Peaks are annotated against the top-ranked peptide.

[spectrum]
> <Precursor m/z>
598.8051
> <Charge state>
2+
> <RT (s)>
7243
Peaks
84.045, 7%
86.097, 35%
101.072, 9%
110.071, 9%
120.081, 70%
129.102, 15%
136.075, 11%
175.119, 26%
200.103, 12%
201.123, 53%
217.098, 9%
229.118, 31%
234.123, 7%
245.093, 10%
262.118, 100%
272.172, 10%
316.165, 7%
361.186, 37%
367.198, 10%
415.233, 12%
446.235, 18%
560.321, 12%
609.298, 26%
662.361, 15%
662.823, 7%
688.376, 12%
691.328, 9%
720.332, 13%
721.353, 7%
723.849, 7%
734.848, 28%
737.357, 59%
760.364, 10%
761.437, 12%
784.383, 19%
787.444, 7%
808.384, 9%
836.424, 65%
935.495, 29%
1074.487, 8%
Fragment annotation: 175.119 = y1+; 446.235 = y4+; 609.298 = y5+; 737.357 = y6+; 836.424 = y7+; 935.495 = y8+; 262.118 = b2+; 361.186 = b3+; 720.332 = y6-NH3+; 245.093 = b2-NH3+; 234.123 = a2+; 84.045 = imm. Q-NH3; 101.072 = imm. Q; 120.081 = imm. F; 136.075 = imm. Y
Proposed sequence: FNVVQYGVDR
Estimated confidence: 99%
Modified residues: none
Chemical formula: C54H81N15O16
Calculated monoisotopic mass: 1195.5986 Da
Mass error: -2.4 ppm
Matched intensity: 57%
Cleavages seen: 6 of 9
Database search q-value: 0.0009
Neutral mass: 1195.596 Da
Order taken from the database: F1-N2, G7-D9

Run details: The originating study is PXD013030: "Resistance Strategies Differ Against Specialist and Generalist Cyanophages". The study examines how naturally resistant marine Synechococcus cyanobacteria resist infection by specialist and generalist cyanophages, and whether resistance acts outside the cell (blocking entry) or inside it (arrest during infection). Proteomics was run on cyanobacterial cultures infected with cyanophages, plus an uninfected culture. Experimental condition: organism: Synechococcus; treatment: cyanophage infection. The proteins were cleaved with trypsin. Instrument: Q Exactive (fragmentation by HCD).